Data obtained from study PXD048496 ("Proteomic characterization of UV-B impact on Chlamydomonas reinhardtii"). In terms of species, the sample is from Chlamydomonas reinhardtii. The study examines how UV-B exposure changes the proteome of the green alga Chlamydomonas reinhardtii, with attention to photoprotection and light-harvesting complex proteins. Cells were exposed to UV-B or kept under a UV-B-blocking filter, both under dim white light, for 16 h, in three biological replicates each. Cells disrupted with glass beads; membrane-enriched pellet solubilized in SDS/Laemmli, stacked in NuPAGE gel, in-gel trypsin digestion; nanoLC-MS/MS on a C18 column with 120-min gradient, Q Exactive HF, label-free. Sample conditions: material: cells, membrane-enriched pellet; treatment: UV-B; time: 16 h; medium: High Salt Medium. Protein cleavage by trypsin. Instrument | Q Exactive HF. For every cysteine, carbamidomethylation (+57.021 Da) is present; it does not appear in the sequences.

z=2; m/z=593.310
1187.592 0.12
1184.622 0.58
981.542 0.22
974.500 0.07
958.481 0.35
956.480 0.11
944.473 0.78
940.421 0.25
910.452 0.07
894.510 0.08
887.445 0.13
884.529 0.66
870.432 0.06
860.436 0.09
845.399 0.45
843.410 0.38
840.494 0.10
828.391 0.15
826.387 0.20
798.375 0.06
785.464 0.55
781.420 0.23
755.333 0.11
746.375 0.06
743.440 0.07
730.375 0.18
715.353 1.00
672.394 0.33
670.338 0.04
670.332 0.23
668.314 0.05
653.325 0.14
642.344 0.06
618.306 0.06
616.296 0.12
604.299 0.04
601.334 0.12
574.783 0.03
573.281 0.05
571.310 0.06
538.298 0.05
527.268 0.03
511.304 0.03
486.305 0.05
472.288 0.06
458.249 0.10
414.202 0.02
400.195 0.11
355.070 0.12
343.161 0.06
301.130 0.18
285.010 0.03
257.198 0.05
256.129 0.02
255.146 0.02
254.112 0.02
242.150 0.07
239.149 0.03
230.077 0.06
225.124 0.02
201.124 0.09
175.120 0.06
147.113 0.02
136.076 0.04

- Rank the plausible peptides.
  LQVDEEPSIR (confidence 99%)

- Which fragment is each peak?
  m/z 944.473: y8
m/z 845.399: y7
m/z 730.375: y6
m/z 601.334: y5
m/z 242.150: b2
m/z 472.288: y4
m/z 175.120: y1
m/z 414.202: y7-H2O 2+
m/z 225.124: b2-NH3
Probable co-eluting peptide: NDIQPWQER (2+), giving b2 230.077, b3 343.161, y4 618.306, y5 715.353, y6 843.410